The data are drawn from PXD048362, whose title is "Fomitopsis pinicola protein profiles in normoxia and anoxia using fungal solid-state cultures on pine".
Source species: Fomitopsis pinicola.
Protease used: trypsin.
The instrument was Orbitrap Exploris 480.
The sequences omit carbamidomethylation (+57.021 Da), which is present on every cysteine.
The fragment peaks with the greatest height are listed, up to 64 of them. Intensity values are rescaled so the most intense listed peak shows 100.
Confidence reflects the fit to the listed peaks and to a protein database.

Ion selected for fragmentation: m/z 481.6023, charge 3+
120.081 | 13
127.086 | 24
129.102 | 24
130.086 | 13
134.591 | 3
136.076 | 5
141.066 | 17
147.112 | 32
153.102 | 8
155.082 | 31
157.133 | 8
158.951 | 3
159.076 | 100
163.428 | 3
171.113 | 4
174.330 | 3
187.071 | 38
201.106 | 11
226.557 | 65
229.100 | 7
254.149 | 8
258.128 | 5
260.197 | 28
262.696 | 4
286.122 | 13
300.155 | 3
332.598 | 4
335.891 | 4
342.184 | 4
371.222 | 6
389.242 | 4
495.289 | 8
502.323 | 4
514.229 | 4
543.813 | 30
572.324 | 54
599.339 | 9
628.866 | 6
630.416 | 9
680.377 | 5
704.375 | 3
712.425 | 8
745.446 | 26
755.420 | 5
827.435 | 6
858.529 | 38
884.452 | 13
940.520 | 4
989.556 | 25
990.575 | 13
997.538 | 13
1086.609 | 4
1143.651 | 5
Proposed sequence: DAIGPMLDKLEIK
Probability correct: 99%
Formula: C64H111N15O20S
Theoretical neutral mass: 1441.7851 Da
Bond coverage: 11 of 12
Source protein: Elongation factor 2 (FOMPIDRAFT_1023239, S8E972)
Protein positions: 294-306
Ion assignments: 147.112 = y1, 260.197 = y2, 389.242 = y3, 502.323 = y4, 630.416 = y5, 745.446 = y6, 858.529 = y7, 495.289 = y8++, 543.813 = y9++, 1143.651 = y10, 572.324 = y10++, 628.866 = y11++, 187.071 = b2, 300.155 = b3, 129.102 = y1-H2O, 130.086 = y1-NH3, 159.076 = a2, 127.086 = internal-GP-CO, 155.082 = internal-GP, 171.113 = internal-IG, 201.106 = internal-PM-CO, 229.100 = internal-PM, 286.122 = internal-GPM, 342.184 = internal-PML